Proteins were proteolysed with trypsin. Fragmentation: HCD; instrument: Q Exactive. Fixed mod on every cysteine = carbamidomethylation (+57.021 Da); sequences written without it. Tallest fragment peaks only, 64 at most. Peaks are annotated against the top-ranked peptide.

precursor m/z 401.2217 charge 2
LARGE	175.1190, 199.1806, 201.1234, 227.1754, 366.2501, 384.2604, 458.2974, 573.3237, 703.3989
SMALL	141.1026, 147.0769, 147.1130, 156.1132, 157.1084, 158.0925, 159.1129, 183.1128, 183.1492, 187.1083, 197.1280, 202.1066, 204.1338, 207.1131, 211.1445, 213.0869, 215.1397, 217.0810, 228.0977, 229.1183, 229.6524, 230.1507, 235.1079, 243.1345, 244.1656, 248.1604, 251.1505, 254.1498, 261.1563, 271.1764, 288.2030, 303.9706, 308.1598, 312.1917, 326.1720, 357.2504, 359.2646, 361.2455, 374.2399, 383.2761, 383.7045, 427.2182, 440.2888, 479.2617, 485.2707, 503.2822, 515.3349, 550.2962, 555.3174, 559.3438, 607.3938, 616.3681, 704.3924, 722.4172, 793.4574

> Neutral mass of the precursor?
First m/z − 1.00728, then × 2: 800.429 Da.

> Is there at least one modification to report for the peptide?
No.

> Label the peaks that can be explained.
y1 +K (147.1130), y2 +T (248.1604), y3 +L (361.2455), y4 +P (458.2974), y4^2 (229.6524), y5 +D (573.3237), b2 +DL (229.1183), y2-H2O (230.1507), y4-H2O (440.2888), y5-H2O (555.3174), a2 (201.1234), PLT internal (312.1917), LDP internal (326.1720), DPLT internal (427.2182)

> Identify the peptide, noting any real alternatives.
DLDPLTK
Match confidence: high

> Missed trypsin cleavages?
No missed cleavages.